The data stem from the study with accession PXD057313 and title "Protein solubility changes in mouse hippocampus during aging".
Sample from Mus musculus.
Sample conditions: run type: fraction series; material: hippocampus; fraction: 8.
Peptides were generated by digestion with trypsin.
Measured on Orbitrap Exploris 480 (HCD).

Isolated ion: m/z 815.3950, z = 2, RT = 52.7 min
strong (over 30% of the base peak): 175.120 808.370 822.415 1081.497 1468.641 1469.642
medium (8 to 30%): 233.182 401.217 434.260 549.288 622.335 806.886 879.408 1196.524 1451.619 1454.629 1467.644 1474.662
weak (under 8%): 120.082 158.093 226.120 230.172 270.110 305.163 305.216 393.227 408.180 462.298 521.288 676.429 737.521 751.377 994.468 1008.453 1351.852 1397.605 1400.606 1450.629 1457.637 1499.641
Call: [+304.2071]-EDSGDAETQAFR (99%)
Mods: a TMTpro tag on the N-terminus
Molecular formula: C61[13C]7H105N17[15N]2O27
Theoretical neutral mass: 1628.7603 Da
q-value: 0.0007
From protein: Bromodomain-containing protein 7 (Brd7, O88665)
Protein positions: 277-288
Species: Mus musculus
Observed mass: 1628.775 Da
Order not fixed by the main ion series: G4-D5, A10-F11
Assignments: y1+ = 175.12, y3+ = 393.23, y4+ = 521.29, y5+ = 622.34, y6+ = 751.38, y7+ = 822.42, y9+ = 994.47, y10+ = 1081.50, y11+ = 1196.52, b1+ = 434.26, b2+ = 549.29, b5+ = 808.37, b6+ = 879.41, b7+ = 1008.45, y1-NH3+ = 158.09, y2-NH3+ = 305.16, parent-NH3++ = 806.89, imm. F = 120.08, cleaved tag = 305.22